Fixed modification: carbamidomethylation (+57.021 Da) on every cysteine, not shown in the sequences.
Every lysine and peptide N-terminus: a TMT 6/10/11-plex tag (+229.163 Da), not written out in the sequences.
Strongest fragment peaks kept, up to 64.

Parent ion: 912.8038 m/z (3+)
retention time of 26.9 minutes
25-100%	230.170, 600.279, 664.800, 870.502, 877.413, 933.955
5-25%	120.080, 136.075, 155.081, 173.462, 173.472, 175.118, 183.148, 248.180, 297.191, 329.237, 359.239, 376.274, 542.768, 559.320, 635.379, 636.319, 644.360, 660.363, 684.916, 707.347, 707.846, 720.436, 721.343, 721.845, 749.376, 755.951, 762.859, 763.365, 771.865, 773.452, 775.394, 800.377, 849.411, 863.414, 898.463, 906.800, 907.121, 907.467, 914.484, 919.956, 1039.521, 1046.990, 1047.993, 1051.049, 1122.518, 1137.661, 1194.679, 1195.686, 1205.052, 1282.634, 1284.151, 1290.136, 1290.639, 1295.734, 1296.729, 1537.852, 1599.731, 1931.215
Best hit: YQDRYEDELTGPGLPLTAEALR [99%]
Modifications: only the fixed ones | Share of listed intensity explained: 60% | Cleavages seen: 14 of 21 | Protein match: Uncharacterized protein (CTHT_0068150, G0SGZ9) | Species: Chaetomium thermophilum | Stretches of unproven order: Y1-D3, R4-E6, P12-G13, A18-E19, A20-L21
Ions assigned:
136.08	Imm-Y
155.08	int. GP
175.12	y1
230.17	whole tag
359.24	y3
542.77	b6 2+
559.32	y5
600.28	b7 2+
636.32	b3
660.36	y6
664.80	b8 2+
721.34	b9 2+
721.85	b9 2+ isotope
762.86	b10-H2O 2+
763.37	b10-H2O 2+ isotope
771.87	b10 2+
773.45	y7
775.39	b4-NH3
800.38	b11 2+
870.50	y8
877.41	b13 2+
906.80	parent-H2O 3+
907.12	parent-NH3 3+
933.96	b14 2+
1051.05	y19 2+
1137.66	y11
1194.68	y12
1295.73	y13
1296.73	y13 isotope
1537.85	y15

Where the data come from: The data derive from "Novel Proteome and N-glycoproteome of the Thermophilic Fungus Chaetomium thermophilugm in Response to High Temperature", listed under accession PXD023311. The sample originates from Thermochaetoides thermophila. Experimental condition: strain: CGMCC 3.17990; material: mycelium; medium: CCM medium; time: 3 days growth; temperature: 30, 50 and 55 °C mixed in one TMT set; fraction: 10. Proteins were cut into peptides with trypsin. Acquired on Q Exactive Plus with HCD.